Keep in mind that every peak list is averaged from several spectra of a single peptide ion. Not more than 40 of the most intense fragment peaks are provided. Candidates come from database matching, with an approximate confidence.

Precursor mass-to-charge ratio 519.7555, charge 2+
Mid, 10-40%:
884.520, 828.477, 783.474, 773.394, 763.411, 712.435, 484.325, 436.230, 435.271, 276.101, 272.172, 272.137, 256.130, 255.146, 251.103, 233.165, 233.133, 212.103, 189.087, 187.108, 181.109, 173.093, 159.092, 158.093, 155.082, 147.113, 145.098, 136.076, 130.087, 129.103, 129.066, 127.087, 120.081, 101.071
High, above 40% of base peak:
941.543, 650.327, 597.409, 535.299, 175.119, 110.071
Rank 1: GAM[+15.9949]LDVFNR (confident, 99%)
Chemical formula: C44H71N13O14S
Theoretical neutral mass: 1037.4964 Da
Explained intensity: 35%
Bond coverage: 6 of 8
Protein: Glyoxylate/hydroxypyruvate reductase A (ghrA, P75913)
Position in protein: 247-255
Protein's organism: Escherichia coli
Order taken from the database: G1-A2, F7-N8
Matched peaks:
175.12	y1
436.23	y3
535.30	y4
650.33	y5
763.41	y6
129.07	b2
276.10	b3
158.09	y1-NH3
272.14	y2-NH3
212.10	b3-CH4SO
101.07	a2
120.08	imm(F)

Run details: Sample source (organism): Escherichia coli. These are HCD spectra.